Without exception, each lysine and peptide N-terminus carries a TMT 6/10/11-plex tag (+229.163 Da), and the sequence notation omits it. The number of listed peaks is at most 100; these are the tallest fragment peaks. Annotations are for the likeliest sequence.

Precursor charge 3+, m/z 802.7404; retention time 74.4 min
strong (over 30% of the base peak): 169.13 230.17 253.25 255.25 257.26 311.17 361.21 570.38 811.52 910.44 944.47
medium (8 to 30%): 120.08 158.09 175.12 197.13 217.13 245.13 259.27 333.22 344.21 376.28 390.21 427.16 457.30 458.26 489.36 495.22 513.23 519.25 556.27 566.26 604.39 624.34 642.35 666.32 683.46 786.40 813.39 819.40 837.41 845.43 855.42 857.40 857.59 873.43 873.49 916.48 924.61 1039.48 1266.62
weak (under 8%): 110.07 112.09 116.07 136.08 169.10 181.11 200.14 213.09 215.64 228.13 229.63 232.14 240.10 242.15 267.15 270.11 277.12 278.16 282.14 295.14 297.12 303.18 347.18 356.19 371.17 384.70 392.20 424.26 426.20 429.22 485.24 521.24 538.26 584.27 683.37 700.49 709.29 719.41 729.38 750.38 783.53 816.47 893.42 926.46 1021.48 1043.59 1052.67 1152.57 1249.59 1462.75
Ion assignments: imm. R-17 (112.09), imm. F (120.08), y1-17 (158.09), y1 (175.12), cleaved tag (230.17), y2 (232.14), internal PPS (282.14), y3 (303.18), internal PVN (311.17), a1 (333.22), b1 (361.21), y4 (390.21), internal PFF (392.20), internal PVNL (424.26), internal PPSSG (426.20), b2 (458.26), internal PPSSGS (513.23), y5 (519.25), internal EPFF (521.24), b4-18 (624.34), b4 (642.35), y6 (666.32), b5 (729.38), b6 (786.40), y7 (813.39), a7 (845.43), b7-18 (855.42), b7 (873.43), y8-17 (893.42), y8 (910.44), a8 (916.48), b8 (944.47), y9-18 (1021.48), y9 (1039.48), y10 (1152.57), y11-17 (1249.59), y11 (1266.62)
Potential peptides:
- MPPSSGSAPVNLEPFFESAGR, probability 99%
Molecular formula: C104[13C]4H165N26[15N]O33S
Monoisotopic mass: 2405.1888 Da
Precursor mass error: +4.4 ppm
Share of listed intensity explained: 46%
Bond coverage: 18 of 20
Protein match: p54 protein (p54, O49927)
Organism: Pisum sativum

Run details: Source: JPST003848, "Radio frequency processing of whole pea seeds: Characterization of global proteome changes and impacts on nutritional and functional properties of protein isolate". Species: Lathyrus oleraceus subsp. oleraceus. Digest: trypsin. The peptides were measured on Q Exactive.